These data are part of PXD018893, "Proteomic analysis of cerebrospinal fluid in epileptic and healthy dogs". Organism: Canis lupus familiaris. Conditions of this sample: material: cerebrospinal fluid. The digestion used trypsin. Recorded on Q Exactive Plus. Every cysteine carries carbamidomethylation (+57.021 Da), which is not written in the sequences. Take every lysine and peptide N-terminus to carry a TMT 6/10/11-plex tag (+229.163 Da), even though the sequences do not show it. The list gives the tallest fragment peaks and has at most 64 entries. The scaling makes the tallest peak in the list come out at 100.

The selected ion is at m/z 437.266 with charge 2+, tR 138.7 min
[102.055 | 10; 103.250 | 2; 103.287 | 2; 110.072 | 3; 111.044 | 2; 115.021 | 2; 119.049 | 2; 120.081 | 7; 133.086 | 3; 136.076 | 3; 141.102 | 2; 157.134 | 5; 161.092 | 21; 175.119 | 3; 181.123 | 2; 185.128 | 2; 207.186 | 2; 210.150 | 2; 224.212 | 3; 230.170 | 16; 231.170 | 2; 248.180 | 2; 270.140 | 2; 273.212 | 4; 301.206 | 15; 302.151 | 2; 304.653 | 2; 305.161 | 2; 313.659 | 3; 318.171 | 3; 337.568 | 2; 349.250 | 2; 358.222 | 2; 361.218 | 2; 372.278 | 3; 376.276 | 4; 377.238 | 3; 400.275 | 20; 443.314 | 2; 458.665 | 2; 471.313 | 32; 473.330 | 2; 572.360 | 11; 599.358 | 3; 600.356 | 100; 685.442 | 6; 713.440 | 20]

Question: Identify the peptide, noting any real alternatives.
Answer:
#1 AVAELAA (high)

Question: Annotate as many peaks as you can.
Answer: 102.055: imm. E, 157.134: int(LA-CO), 161.092: y2+, 185.128: int(LA), 230.170: whole tag, 273.212: a1+, 301.206: b1+, 372.278: a2+, 400.275: b2+, 443.314: a3+, 471.313: b3+, 572.360: a4+, 600.356: b4+, 685.442: a5+, 713.440: b5+

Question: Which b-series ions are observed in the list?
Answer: b1, b2, b3, b4 and b5.

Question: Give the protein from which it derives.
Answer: Gelsolin (GSN, A0A8I3P0N3), residues 865 to 871.

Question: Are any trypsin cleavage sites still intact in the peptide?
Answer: The peptide contains none.